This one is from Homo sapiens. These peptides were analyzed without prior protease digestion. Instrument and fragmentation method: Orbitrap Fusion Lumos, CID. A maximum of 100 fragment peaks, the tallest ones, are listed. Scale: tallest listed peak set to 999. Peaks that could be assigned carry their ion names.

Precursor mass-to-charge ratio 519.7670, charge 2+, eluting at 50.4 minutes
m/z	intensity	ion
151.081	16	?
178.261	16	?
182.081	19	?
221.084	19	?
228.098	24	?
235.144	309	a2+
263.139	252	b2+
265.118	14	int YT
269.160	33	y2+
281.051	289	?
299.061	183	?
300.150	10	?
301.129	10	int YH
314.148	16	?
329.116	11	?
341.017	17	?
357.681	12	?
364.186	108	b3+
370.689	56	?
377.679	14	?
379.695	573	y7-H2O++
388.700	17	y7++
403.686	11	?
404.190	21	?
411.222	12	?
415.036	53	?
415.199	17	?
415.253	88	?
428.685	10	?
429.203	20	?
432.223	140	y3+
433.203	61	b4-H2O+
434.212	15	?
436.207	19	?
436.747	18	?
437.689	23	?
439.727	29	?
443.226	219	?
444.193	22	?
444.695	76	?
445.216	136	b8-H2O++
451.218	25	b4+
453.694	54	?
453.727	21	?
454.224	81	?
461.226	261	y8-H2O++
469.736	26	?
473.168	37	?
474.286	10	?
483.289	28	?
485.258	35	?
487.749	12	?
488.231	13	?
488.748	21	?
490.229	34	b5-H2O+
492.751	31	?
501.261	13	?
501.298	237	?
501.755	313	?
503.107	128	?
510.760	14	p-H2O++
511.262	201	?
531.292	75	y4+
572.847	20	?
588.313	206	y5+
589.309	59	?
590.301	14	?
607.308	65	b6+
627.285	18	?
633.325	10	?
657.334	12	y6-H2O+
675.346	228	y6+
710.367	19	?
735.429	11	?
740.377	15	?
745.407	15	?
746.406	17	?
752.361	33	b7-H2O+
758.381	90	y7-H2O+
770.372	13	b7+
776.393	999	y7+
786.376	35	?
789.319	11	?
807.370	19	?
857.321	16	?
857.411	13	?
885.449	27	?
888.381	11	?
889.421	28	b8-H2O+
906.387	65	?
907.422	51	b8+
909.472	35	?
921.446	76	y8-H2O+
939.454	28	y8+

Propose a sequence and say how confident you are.
1. VYTSGVYHI, secure